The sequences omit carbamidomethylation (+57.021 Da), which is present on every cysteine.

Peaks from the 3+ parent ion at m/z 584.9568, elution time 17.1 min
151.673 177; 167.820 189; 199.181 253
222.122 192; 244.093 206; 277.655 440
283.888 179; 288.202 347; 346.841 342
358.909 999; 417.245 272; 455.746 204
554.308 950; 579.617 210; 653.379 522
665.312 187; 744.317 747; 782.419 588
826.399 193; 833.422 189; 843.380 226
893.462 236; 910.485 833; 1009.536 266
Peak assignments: 288.202 (y2 +IR); 417.245 (y3 +E); 554.308 (y4 +H); 277.655 (y4^2); 653.379 (y5 +V); 782.419 (y6 +E); 910.485 (y7 +Q); 455.746 (y7^2); 1009.536 (y8 +V); 744.317 (b6); 843.380 (b7 +V); 893.462 (y7-NH3); 244.093 (NE internal)
Peptide matches: {"KQEDNEVQEVHEIR": "99%"}
Calculated mass: 1751.8438 Da; Precursor error: +2.7 ppm; Explained intensity: 65%; Backbone bonds with an ion: 7 of 13; Neutral mass: 1751.849 Da; Residues the ladder does not order: K1-E6, I13-R14

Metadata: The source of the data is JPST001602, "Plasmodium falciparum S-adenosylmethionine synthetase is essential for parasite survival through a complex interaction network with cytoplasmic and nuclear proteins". Experimental condition: organism: Plasmodium falciparum; strain: NF54; extract: streptavidin pull-down of biotinylated proteins; method: nanoLC-MS/MS Orbitrap Exploris 480 DDA positive mode. Enzyme: trypsin. Fragmentation used: HCD.